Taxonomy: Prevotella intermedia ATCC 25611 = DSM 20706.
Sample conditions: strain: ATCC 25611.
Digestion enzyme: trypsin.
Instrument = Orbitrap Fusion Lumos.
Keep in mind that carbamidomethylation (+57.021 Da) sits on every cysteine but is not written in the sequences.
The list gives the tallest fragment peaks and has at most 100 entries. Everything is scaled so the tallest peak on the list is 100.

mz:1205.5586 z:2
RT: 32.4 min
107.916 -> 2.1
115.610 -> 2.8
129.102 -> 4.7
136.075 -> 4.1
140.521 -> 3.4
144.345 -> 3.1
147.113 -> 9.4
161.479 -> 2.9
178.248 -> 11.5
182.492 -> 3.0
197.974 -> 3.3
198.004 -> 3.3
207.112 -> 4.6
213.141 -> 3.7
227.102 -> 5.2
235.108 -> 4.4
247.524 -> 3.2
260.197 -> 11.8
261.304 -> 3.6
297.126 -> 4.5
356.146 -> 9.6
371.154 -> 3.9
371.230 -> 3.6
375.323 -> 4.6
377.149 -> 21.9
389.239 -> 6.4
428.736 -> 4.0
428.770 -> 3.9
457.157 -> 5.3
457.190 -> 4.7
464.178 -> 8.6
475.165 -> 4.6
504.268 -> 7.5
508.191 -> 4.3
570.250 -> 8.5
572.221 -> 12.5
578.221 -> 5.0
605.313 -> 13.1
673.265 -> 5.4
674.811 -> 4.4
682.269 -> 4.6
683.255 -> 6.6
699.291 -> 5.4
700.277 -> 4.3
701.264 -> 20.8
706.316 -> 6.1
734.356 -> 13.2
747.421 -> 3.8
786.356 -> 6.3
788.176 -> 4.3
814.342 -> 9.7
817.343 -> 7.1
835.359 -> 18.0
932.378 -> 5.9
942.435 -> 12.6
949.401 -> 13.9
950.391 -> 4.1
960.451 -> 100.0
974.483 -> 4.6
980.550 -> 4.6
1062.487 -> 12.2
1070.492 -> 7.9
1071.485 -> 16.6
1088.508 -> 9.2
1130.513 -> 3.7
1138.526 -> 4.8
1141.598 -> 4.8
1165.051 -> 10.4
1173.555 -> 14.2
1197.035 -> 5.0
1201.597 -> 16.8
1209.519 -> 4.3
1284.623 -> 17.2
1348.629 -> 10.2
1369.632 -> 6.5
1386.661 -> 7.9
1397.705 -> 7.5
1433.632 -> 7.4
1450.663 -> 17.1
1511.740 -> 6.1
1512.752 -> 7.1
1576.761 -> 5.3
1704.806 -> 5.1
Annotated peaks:
- 960.451: y8+
- 701.264: int PEETDE
- 835.359: b7+
- 1284.623: y11-CH4SO+
- 1450.663: b12+
- 1201.597: y10+
- 1071.485: y9-NH3+
- 1173.555: precursor-CH4SO++
- 949.401: b8+
- 734.356: y6+
- 605.313: y5+
- 942.435: y8-H2O+
- 572.221: int PEETD
- 1062.487: b9+
- 260.197: y2+
- 1348.629: y11+
- 356.146: int PEE
- 147.113: y1+
- 1088.508: y9+
- 464.178: b4+
- 1386.661: b12-CH4SO+
- 1070.492: y9-H2O+
- 504.268: y4+
- 1433.632: b12-NH3+
- 817.343: b7-H2O+
- 389.239: y3+
- 706.316: b6+
- 932.378: b8-NH3+
- 227.102: int PE
- 1704.806: y14+
- 578.221: b5+
- 1197.035: precursor-NH3++
- 129.102: y1-H2O+
- 457.190: int PEET
- 207.112: a2+
- 475.165: int EETD
- 235.108: b2+
- 1209.519: b10+
- 136.075: Imm-Y
- 371.230: y3-H2O+
Ranked matches:
1. YANDNKENIM[Oxidation]LQPEETDEIK: 99%
Chemical formula: C101H160N26O40S
Theoretical neutral mass: 2409.1006 Da
Precursor mass error: +0.9 ppm
Bonds covered: 16 of 19
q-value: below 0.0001
Measured neutral mass: 2409.103 Da